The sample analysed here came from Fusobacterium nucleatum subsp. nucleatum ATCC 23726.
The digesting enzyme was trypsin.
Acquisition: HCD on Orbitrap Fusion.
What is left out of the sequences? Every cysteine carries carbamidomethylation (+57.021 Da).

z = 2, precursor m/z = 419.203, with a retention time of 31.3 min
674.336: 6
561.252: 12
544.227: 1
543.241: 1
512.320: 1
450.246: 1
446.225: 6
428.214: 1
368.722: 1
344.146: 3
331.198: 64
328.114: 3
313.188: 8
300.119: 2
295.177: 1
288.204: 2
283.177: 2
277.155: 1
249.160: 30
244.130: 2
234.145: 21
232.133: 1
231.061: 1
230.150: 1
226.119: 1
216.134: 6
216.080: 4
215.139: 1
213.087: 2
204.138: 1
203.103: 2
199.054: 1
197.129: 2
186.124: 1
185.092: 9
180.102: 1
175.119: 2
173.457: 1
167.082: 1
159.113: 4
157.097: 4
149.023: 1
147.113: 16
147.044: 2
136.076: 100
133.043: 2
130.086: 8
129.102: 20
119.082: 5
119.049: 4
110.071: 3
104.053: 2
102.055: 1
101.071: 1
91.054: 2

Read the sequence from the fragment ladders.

The precursor m/z of 419.203 at charge 2+ translates to a neutral mass of 836.391 Da.

y ions, from the C-terminus, starting at water plus a proton (19.018):
y1 147.113: +128.095 = K
y2 234.145: +87.032 = S
y3 331.198: +97.053 = P
y4 446.225: +115.027 = D
y5 561.252: +115.027 = D
y6 674.336: +113.084 = L/I
MH+ exceeds the last y ion by 163.06, corresponding to Y

The peptide assignment is YIDDPSK, for which the calculated mass is 836.392 Da. These steps cannot tell L from I.

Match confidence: very high, 99%
Explained peaks: 136.076: Y immonium, 331.198: y3, 249.160: a2, 234.145: y2, 129.102: y1-H2O, 147.113: y1, 561.252: y5, 185.092: int. PS, 313.188: y3-H2O, 130.086: y1-NH3, 446.225: y4, 216.134: y2-H2O, 674.336: y6, 157.097: int. PS-CO, 344.146: int. IDD, 328.114: int. DDP, 300.119: int. DPS, 213.087: int. DP, 428.214: y4-H2O, 277.155: b2, 231.061: int. DD, 543.241: y5-H2O, 544.227: y5-NH3, 167.082: int. PS-H2O